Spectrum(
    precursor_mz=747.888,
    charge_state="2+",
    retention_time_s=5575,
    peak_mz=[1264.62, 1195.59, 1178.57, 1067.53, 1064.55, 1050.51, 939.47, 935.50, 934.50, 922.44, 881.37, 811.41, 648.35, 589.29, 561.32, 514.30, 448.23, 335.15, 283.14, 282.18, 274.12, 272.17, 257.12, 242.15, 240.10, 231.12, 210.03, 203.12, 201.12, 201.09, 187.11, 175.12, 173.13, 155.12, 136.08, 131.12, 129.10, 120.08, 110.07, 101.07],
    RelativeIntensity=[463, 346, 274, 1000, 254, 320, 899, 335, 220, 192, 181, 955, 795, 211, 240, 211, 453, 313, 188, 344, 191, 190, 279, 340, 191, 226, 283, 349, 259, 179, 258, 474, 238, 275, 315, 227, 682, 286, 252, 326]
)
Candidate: VSLQQQYSLLC[Carbamidomethyl]R (confidence 0.99)
Chemical formula: C64H107N19O20S
Calculated mass: 1493.7660 Da
Matched intensity: 64%
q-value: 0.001
Order not shown by the fragments: V1-S2
Ions assigned:
101.07,immonium Q
136.08,immonium Y
173.13,internal-SL-CO
175.12,y_1
187.11,b_2
201.12,internal-SL
242.15,internal-LQ
257.12,internal-QQ
274.12,internal-LC[Carbamidomethyl]
282.18,b_3-H2O
335.15,y_2
448.23,y_3
561.32,y_4
589.29,y_9-H2O 2+
648.35,y_5
811.41,y_6
922.44,y_7-NH3
939.47,y_7
1050.51,y_8-NH3
1067.53,y_8
1178.57,y_9-NH3
1195.59,y_9

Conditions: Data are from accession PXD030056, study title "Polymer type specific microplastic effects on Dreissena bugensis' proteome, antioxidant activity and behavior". Sample organism: Dreissena rostriformis bugensis. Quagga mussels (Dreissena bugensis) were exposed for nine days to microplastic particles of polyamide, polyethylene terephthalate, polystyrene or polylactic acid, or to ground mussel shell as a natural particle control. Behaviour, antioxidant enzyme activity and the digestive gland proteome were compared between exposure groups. Recorded for this sample: material: digestive gland. Protease for the digest: trypsin. Spectra were acquired on Q Exactive HF-X.